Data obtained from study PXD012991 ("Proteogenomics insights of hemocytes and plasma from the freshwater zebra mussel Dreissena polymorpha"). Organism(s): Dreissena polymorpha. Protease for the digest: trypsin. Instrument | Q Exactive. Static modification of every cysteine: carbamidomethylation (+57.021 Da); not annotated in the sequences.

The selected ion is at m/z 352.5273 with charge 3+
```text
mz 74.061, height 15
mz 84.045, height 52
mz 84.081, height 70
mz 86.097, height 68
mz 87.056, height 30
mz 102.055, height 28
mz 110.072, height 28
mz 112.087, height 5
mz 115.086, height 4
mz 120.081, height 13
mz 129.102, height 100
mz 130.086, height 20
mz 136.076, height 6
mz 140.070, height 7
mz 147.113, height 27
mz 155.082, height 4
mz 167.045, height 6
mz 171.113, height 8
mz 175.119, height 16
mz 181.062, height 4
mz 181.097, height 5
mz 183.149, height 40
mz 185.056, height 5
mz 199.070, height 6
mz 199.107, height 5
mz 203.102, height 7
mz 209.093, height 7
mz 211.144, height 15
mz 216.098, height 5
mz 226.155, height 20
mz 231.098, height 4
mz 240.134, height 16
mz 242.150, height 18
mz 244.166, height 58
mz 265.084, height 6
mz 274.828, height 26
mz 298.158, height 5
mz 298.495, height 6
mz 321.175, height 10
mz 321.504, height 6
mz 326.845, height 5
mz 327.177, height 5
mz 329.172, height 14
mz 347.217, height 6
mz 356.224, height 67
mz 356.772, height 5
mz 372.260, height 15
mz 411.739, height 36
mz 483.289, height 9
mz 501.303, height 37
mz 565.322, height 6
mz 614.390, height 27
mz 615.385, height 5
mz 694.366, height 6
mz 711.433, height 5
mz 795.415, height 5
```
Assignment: NETPIEKPK (0.90)
Error: -5.5 ppm
Matched intensity: 65%
Bonds covered: 6 of 8
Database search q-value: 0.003
Precursor neutral mass: 1054.560 Da
Annotated peaks:
y1^2	74.061
E-H2O immonium	84.045
K-NH3 immonium	84.081
L/I immonium	86.097
a1	87.056
E immonium	102.055
y1-H2O	129.102
y1-NH3	130.086
y1	147.113
a2	216.098
y2-H2O	226.155
y4-H2O^2	242.150
y2	244.166
y6-H2O^2	347.217
y6^2	356.224
y3	372.260
y4-H2O	483.289
y4	501.303
y5	614.390
y6	711.433